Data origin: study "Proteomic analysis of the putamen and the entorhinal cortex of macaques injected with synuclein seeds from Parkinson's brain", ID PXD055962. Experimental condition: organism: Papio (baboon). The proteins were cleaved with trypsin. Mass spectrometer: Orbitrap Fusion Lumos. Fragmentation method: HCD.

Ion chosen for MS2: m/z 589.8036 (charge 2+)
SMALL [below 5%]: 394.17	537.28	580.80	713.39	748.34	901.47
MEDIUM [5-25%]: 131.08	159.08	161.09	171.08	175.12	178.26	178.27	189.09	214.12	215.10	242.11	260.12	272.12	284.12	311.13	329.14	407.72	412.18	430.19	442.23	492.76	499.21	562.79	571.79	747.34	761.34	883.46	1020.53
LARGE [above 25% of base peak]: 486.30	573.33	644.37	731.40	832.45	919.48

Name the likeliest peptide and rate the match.
SATSTSASPTLR
Confidence: high

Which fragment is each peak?
731.40 (y7+), 832.45 (y8+), 919.48 (y9+), 644.37 (y6+), 573.33 (y5+), 486.30 (y4+), 131.08 (a2+), 329.14 (b4-H2O+), 1020.53 (y10+), 260.12 (b3+), 159.08 (b2+), 407.72 (y8-H2O++), 171.08 (int(TS-H2O)), 175.12 (y1+), 242.11 (b3-H2O+), 430.19 (b5-H2O+), 161.09 (int(TS-CO)), 189.09 (int(TS)), 901.47 (y9-H2O+), 580.80 (precursor-H2O++), 713.39 (y7-H2O+), 537.28 (y11-H2O++)

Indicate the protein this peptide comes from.
Auxilin (DNAJC6, A0A2I3LYB6, Papio anubis), residues 620 to 631.